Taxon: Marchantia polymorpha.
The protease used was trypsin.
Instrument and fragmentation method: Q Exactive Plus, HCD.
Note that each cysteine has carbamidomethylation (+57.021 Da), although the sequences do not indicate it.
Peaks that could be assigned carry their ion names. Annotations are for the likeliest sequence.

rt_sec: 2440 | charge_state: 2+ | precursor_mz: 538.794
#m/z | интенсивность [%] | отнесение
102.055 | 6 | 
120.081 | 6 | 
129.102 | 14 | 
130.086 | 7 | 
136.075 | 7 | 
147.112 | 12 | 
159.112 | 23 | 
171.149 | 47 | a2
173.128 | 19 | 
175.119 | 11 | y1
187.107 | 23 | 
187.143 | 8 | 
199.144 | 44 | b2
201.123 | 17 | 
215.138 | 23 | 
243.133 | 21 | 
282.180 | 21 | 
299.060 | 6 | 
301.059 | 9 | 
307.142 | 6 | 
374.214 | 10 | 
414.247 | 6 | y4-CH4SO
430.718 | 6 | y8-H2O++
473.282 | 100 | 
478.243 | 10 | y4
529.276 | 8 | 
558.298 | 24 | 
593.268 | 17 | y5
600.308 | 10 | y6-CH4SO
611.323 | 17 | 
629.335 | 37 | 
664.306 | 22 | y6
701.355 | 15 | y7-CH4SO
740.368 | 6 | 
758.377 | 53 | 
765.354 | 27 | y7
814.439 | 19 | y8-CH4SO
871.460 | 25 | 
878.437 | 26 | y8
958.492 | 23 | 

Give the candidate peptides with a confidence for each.
VVLTAN(deam)GVM(ox)R
Conf.: 0.99

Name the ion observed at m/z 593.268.
m/z 593.268 is y5: the last 5 residues (NGVMR), charge 1+.